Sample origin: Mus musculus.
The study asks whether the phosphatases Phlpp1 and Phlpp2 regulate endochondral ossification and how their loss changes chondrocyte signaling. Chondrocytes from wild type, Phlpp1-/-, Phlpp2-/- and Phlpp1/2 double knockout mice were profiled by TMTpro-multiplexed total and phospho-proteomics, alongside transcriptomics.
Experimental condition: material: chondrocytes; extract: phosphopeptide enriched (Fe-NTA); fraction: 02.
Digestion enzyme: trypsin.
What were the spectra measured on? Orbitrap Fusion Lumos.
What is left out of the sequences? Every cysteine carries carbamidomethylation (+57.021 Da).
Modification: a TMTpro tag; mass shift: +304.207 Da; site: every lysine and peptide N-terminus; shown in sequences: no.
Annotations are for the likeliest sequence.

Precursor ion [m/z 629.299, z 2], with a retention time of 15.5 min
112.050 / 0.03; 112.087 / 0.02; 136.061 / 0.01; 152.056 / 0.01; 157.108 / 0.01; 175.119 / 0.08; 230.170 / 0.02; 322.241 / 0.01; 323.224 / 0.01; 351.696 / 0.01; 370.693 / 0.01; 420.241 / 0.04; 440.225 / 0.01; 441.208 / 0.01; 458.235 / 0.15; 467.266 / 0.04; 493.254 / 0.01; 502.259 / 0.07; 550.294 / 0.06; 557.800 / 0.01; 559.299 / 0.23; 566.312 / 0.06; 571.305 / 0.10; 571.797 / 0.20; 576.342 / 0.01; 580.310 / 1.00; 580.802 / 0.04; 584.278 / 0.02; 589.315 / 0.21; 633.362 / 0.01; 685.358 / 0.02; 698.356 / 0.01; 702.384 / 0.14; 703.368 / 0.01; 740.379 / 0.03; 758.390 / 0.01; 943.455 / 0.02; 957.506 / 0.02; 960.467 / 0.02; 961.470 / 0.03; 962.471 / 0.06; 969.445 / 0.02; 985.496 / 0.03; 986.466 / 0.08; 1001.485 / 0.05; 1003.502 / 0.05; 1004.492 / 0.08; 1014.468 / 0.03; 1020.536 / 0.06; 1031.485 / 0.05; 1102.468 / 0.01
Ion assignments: 175.119 -> y_1, 458.235 -> y_4, 420.241 -> b_1, 576.342 -> b_2, 633.362 -> b_3, 157.108 -> y_1-H2O, 440.225 -> y_4-H2O, 441.208 -> y_4-NH3, 584.278 -> y_6-H3PO4, 740.379 -> y_7-H3PO4, 370.693 -> y_7-H3PO4^2+, 702.384 -> b_4-H3PO4, 351.696 -> b_4-H3PO4^2+, 985.496 -> b_7-H3PO4, 493.254 -> b_7-H3PO4^2+, 580.310 -> prec-H3PO4^2+, 112.087 -> immonium R-NH3
Likeliest peptide: DRGS(+79.97)PGER
Conf.: firm
Elemental formula: C41[13C]7H82N15[15N]2O20P
Calculated mass: 1256.5835 Da
Backbone bonds with an ion: 5 of 7
From protein: Hypermethylated in cancer 1 protein (Hic1, Q9R1Y5)
Protein's organism: Mus musculus